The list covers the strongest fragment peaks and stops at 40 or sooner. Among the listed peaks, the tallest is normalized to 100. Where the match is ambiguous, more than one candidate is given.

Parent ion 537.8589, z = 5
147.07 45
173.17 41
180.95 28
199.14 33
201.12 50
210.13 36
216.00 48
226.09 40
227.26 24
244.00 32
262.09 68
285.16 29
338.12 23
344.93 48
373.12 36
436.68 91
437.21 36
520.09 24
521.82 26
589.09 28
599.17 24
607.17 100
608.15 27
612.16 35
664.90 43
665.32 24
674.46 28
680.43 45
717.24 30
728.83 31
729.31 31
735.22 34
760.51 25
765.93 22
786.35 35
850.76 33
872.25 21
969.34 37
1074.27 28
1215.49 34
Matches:
- [Carbamyl]-LSQEFHSLEDKLDLDHKSEEDK [0.80]
Neutral mass: 2684.258 Da
Ion assignments:
147.07 45 y1
173.17 41 none
180.95 28 none
199.14 33 none
201.12 50 none
210.13 36 none
216.00 48 a2
226.09 40 b2-18
227.26 24 none
244.00 32 b2
262.09 68 y2
285.16 29 none
338.12 23 none
344.93 48 none
373.12 36 none
436.68 91 b7^2 or y7^2
437.21 36 none
520.09 24 y4
521.82 26 none
589.09 28 y5-18
599.17 24 none
607.17 100 y5
608.15 27 y5 13C
612.16 35 none
664.90 43 y11^2
665.32 24 none
674.46 28 none
680.43 45 none
717.24 30 none
728.83 31 y12^2
729.31 31 none
735.22 34 y6
760.51 25 none
765.93 22 b19^3 or y19-18^3
786.35 35 y13^2
850.76 33 y14^2
872.25 21 y7 or b7
969.34 37 none
1074.27 28 none
1215.49 34 y10

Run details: The digesting enzyme was trypsin. Method used for fragmentation: HCD. The fragment scans are low resolution (about ±0.5 m/z).